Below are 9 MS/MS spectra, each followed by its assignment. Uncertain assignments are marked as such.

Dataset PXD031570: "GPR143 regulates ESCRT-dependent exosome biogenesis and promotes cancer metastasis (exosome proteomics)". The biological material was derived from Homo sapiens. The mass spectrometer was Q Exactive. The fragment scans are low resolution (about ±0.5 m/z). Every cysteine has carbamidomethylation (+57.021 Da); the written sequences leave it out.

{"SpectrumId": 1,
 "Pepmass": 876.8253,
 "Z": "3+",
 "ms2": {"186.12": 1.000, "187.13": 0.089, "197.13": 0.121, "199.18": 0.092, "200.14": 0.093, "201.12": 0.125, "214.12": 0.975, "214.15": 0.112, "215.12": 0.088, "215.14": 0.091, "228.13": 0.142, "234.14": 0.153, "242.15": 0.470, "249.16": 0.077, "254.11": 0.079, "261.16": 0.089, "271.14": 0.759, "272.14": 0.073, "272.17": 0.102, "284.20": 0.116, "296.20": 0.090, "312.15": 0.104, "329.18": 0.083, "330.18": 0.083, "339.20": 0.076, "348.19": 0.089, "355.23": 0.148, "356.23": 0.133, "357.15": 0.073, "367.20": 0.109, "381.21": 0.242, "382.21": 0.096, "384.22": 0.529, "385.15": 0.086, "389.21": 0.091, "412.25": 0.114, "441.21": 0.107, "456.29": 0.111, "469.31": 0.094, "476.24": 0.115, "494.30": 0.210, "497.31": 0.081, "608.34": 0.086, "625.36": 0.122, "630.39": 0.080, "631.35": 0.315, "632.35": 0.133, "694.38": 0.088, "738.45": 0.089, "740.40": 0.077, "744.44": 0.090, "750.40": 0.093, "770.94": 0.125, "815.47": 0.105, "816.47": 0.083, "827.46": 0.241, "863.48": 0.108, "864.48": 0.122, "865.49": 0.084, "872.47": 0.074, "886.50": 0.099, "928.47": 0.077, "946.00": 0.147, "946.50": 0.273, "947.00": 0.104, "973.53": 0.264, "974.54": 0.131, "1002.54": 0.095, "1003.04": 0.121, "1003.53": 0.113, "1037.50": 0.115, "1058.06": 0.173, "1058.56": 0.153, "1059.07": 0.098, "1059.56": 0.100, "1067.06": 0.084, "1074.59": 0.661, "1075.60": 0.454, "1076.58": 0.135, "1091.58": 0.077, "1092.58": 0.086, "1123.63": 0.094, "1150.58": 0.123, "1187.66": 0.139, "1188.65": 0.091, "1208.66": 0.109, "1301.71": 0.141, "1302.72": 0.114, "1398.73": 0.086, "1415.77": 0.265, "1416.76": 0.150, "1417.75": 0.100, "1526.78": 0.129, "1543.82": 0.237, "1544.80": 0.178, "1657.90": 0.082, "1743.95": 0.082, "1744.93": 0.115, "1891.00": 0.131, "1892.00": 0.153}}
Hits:
1) [+42.0106]-RALAAQLPVLPRSEVTFLAPVT[+79.9663]R isolated at M+1 (strong, 85%)
Ions assigned:
mz,ion
199.18,b1
242.15,a2
254.11,b5-H2O++
312.15,y5++
339.20,y2-NH3
355.23,a3
384.22,b7++
497.31,a5
631.35,b17+++
738.45,a7
863.48,b8
886.50,y8-H3PO4
946.50,b17++
1003.04,b18++ or y18-H3PO4++
1058.56,b10-NH3
1074.59,y20-H3PO4++
1415.77,b13
1416.76,b13 isotope
1526.78,b14-H2O
1744.93,b16

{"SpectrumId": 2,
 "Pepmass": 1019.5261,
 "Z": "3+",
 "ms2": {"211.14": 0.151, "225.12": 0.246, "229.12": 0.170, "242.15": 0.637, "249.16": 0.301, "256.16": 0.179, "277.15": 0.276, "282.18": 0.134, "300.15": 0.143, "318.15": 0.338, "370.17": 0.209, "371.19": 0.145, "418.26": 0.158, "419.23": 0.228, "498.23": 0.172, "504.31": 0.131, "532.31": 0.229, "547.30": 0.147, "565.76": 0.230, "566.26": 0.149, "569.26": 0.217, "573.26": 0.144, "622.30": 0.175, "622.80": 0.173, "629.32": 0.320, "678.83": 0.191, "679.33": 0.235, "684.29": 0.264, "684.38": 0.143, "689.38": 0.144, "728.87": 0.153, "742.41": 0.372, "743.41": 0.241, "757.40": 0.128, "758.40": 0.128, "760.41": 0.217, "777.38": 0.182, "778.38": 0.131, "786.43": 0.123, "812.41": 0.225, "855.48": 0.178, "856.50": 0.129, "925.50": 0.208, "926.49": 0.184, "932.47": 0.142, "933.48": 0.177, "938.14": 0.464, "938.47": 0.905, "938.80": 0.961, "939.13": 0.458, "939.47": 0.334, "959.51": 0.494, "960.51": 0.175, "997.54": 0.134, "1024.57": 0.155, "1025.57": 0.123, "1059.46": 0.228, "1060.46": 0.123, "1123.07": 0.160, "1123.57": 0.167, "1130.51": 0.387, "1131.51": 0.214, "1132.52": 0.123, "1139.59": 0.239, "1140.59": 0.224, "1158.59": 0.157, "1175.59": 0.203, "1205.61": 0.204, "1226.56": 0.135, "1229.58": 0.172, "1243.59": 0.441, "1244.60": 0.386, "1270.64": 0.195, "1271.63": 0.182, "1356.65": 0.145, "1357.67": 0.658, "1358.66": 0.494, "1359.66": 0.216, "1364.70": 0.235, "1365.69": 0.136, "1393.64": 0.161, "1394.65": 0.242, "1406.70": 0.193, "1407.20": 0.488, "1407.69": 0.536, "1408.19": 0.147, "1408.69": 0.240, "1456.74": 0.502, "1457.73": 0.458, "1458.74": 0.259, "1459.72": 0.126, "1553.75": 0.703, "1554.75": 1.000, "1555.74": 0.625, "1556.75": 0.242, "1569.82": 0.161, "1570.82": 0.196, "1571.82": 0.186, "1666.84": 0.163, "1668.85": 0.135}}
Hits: no peptide assigned

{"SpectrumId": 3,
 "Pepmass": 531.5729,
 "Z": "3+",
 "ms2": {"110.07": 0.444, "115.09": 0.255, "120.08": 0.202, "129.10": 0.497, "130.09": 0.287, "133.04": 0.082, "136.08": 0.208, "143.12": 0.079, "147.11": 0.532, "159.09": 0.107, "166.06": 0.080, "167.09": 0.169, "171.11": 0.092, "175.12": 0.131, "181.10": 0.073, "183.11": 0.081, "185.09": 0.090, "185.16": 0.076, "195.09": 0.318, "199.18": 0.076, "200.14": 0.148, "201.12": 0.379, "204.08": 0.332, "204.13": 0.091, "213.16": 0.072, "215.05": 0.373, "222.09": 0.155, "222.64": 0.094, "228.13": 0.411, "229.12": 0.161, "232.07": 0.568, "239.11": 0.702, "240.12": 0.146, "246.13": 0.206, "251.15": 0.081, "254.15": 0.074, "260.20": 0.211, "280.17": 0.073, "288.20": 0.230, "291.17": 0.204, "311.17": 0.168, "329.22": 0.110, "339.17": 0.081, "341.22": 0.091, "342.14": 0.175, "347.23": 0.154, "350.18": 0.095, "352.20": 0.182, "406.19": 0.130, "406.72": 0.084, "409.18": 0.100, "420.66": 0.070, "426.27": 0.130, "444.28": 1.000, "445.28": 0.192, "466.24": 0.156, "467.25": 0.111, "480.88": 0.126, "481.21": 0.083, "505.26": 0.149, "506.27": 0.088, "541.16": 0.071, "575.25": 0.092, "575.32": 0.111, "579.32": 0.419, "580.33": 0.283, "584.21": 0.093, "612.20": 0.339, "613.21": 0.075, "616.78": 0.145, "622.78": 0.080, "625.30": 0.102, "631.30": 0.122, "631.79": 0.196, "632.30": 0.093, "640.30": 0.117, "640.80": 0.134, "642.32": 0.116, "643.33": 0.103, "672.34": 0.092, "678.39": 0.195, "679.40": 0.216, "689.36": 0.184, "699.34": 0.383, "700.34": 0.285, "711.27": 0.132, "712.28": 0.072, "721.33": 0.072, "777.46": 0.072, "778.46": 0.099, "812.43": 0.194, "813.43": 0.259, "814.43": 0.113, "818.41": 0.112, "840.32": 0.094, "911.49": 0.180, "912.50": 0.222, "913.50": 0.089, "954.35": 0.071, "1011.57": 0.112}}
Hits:
1) APAVY[+79.9663]VVVGVDS[+79.9663]EK (very strong, 98%)
Ions assigned:
mz,ion
129.10,y1-H2O
147.11,y1
339.17,b4
541.16,y4-NH3
640.30,y5-NH3
813.43,y7
814.43,y7 isotope
912.50,y8
913.50,y8 isotope
1011.57,y9

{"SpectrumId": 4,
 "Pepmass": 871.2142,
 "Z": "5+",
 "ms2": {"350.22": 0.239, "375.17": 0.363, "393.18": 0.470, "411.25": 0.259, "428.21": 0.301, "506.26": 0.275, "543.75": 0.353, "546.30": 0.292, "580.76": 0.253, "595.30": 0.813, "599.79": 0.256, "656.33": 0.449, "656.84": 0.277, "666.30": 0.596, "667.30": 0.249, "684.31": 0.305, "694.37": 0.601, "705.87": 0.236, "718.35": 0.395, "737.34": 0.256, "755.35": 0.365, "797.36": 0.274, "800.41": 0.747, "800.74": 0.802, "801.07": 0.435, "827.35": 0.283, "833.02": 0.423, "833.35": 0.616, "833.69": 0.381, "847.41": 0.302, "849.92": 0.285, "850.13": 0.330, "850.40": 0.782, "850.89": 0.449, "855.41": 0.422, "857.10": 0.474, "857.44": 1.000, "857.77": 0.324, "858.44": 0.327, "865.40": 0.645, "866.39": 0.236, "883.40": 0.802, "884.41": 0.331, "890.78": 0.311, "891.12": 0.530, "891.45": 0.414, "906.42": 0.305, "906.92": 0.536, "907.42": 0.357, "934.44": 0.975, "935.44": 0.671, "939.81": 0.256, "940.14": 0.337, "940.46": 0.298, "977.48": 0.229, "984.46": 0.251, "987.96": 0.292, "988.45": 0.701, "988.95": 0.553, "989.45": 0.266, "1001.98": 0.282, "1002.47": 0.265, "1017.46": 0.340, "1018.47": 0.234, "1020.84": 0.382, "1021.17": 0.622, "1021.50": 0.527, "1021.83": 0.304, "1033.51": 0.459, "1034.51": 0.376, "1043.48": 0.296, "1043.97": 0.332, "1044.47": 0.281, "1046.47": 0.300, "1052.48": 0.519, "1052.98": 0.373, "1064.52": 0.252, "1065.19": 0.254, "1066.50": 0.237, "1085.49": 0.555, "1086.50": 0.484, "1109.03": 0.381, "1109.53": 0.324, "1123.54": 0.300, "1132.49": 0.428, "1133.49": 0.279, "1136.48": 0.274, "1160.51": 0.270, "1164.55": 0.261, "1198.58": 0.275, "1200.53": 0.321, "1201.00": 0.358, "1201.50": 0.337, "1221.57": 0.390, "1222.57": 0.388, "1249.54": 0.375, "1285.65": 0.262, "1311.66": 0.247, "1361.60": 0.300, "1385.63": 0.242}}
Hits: not identified

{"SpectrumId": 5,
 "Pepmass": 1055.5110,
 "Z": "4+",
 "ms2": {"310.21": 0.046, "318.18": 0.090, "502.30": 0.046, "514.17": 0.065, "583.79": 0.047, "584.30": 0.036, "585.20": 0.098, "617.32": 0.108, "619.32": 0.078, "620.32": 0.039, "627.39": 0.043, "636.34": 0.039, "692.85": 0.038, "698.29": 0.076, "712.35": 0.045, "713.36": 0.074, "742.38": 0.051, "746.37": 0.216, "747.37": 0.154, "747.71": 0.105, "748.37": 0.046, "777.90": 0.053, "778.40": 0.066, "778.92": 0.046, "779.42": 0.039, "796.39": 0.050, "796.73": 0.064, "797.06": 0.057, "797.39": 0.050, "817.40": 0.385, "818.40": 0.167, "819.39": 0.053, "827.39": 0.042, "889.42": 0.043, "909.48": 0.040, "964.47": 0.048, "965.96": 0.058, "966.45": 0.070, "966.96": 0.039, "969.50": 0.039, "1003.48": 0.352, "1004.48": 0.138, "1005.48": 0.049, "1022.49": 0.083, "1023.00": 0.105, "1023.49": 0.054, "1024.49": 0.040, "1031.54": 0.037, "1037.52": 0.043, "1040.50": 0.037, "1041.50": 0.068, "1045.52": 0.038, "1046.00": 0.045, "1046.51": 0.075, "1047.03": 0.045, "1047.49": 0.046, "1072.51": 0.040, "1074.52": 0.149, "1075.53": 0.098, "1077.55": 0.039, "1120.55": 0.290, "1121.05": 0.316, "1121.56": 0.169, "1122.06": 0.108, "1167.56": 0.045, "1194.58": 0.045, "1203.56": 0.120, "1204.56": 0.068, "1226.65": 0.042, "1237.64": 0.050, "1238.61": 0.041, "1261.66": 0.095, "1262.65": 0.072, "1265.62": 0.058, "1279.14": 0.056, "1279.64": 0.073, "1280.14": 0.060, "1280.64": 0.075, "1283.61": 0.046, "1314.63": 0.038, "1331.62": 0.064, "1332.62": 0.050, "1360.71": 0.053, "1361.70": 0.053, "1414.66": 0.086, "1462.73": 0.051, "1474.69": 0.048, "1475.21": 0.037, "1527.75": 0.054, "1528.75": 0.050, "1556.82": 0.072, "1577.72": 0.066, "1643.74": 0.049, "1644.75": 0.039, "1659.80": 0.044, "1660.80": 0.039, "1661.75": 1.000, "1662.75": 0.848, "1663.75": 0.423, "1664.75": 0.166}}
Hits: unassigned

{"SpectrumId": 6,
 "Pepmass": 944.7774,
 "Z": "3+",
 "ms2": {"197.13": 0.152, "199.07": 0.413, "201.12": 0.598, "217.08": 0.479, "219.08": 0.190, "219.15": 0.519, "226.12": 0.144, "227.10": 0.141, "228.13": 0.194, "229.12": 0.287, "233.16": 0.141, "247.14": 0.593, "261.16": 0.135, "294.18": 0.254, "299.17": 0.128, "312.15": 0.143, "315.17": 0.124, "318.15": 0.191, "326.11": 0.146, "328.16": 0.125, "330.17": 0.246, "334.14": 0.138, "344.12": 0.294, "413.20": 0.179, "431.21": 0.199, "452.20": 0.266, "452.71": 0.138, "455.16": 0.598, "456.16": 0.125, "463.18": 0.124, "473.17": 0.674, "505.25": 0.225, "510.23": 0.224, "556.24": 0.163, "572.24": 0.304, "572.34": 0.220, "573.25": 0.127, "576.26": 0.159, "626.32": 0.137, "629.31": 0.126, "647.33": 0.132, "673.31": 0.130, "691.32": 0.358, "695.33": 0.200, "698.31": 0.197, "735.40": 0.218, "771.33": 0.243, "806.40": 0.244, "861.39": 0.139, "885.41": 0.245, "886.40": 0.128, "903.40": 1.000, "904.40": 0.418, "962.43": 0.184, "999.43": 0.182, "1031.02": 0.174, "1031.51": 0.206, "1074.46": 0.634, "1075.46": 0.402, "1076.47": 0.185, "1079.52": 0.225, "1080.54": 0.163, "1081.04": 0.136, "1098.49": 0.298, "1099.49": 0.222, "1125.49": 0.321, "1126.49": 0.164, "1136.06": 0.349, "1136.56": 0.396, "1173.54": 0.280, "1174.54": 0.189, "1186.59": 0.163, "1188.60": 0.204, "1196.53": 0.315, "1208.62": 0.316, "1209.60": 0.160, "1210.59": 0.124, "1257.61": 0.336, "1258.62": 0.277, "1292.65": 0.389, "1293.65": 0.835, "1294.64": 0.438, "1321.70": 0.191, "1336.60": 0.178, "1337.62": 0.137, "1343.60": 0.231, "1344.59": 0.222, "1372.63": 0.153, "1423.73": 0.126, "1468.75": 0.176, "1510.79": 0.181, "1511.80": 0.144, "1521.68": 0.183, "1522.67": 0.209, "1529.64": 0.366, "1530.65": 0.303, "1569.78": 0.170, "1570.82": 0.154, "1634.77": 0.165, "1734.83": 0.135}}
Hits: no confident match

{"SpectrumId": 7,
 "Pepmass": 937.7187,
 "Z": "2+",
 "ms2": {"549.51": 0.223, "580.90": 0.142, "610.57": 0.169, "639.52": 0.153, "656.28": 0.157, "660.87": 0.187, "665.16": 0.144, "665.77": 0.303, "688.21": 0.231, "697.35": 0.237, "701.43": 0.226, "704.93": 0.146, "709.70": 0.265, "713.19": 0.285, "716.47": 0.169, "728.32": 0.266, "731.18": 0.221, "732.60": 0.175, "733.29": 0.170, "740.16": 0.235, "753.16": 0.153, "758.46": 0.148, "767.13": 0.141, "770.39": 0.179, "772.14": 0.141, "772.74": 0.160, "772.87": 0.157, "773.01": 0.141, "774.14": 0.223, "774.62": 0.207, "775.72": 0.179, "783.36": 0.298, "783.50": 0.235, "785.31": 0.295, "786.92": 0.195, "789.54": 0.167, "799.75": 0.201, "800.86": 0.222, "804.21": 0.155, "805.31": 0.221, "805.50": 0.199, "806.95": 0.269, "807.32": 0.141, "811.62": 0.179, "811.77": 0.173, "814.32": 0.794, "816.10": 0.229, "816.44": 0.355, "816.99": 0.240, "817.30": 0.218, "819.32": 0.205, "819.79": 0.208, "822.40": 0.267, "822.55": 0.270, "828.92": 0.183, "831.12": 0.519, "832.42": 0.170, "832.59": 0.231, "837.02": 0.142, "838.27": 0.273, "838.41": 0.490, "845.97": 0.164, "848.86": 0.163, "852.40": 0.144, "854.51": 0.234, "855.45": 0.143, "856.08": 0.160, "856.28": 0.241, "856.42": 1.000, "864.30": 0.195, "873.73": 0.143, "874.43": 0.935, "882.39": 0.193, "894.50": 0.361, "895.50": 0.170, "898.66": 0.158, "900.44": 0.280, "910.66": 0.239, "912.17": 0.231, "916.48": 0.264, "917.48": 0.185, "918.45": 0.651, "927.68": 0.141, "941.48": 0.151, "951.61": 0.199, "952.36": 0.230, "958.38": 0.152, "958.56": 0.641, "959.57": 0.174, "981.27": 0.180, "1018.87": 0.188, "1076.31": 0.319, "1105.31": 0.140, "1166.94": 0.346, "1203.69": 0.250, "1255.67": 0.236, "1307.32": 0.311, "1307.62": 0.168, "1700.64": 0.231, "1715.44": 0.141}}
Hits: not identified

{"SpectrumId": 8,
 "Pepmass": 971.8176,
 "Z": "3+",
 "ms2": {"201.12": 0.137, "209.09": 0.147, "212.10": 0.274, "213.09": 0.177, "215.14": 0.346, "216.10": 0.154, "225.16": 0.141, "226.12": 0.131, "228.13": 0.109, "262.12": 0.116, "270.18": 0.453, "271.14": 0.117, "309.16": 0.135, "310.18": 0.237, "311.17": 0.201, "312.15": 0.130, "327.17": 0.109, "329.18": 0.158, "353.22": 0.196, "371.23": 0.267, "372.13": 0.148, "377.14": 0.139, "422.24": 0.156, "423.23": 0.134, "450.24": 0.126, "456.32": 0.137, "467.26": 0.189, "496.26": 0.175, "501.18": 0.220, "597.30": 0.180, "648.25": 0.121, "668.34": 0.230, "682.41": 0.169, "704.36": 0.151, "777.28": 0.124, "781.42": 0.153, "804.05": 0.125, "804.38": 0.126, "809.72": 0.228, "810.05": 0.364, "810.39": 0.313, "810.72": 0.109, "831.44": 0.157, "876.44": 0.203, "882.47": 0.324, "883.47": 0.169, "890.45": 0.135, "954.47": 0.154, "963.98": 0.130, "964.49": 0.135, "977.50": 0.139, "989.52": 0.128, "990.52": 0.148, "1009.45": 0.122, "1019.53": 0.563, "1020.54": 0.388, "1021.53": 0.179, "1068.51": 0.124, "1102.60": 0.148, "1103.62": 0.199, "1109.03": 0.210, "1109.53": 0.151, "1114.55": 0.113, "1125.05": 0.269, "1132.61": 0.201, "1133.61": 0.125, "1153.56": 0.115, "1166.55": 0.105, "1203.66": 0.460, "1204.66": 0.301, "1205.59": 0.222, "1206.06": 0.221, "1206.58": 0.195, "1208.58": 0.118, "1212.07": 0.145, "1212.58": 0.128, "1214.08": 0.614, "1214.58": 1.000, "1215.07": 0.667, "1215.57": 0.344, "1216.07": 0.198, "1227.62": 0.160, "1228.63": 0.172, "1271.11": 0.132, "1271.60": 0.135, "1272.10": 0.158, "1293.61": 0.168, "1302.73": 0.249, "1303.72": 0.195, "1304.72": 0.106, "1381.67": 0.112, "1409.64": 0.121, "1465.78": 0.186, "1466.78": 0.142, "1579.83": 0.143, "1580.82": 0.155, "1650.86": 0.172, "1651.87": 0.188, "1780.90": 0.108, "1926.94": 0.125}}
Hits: unknown

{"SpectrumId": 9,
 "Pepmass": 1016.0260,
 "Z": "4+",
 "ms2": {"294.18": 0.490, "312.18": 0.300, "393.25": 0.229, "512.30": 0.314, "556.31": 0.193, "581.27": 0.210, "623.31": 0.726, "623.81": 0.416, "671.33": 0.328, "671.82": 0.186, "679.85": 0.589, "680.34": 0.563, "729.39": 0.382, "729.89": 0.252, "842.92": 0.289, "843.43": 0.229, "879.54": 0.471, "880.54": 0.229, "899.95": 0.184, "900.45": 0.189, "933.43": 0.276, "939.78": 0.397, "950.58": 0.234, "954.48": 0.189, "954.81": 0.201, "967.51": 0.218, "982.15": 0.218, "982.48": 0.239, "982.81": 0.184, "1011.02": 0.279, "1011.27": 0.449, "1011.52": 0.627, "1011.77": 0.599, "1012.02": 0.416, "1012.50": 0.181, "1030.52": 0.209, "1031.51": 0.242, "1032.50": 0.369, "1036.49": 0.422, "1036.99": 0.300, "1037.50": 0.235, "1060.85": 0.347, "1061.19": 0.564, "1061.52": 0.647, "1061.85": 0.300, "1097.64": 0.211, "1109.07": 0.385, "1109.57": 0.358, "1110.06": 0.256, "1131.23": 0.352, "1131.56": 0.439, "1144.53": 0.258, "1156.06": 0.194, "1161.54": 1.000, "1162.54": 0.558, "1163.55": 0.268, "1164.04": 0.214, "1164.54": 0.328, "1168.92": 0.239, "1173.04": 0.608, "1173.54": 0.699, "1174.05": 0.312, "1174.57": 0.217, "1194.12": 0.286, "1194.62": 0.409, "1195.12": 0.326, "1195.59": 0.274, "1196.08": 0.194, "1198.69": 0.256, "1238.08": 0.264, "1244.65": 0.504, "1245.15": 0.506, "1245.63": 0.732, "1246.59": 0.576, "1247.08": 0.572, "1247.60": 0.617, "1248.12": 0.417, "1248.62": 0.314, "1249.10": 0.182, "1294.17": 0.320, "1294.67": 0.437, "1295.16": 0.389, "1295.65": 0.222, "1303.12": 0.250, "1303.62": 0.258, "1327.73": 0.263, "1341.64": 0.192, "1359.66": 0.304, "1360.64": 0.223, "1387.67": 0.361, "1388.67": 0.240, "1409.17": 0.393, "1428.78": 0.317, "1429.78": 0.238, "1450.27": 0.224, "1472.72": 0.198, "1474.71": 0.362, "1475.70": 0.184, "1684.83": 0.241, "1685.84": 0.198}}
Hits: no reliable match